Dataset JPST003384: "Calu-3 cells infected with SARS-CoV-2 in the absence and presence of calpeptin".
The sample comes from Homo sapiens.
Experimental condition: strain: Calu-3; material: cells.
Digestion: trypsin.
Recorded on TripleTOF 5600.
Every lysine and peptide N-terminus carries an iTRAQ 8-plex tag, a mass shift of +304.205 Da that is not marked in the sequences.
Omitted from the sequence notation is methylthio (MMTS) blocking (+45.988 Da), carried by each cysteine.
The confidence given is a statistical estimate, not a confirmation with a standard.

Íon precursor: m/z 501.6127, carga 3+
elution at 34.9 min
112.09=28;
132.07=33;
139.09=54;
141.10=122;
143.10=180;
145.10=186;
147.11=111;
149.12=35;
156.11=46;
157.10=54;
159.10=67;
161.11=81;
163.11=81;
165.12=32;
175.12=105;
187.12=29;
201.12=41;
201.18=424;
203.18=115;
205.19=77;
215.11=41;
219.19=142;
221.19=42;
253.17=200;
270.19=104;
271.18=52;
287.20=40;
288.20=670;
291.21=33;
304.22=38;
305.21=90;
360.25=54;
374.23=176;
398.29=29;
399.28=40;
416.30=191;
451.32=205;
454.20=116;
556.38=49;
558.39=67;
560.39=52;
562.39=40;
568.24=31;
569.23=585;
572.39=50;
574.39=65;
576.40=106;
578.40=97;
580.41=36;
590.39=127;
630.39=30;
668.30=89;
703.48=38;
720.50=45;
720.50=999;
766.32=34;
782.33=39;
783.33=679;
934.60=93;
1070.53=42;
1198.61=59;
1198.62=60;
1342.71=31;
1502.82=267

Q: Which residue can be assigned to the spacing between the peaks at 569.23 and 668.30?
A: The gap equals 99.07 and corresponds to valine (V), which has a residue mass of 99.07.

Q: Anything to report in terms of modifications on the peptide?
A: No reportable modification.

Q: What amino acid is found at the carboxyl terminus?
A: Residue: lysine (K).

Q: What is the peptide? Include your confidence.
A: CDVDIRK (confidence 99%)

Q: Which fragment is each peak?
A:
imm R-NH3: 112.09
intact tag: 305.21
y1: 451.32
b1: 454.20
b2: 569.23
y2-NH3: 590.39
b3: 668.30
y3-NH3: 703.48
y3: 720.50
b4: 783.33
y5: 934.60
precursor: 1502.82

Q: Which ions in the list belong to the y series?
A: y1, y3 and y5.

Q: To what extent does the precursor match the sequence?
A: The m/z should be 501.6142 in theory, so the error is -2.9 ppm.

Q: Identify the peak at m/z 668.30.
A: m/z 668.30, ion b3, the first 3 residues (CDV), charge 1+.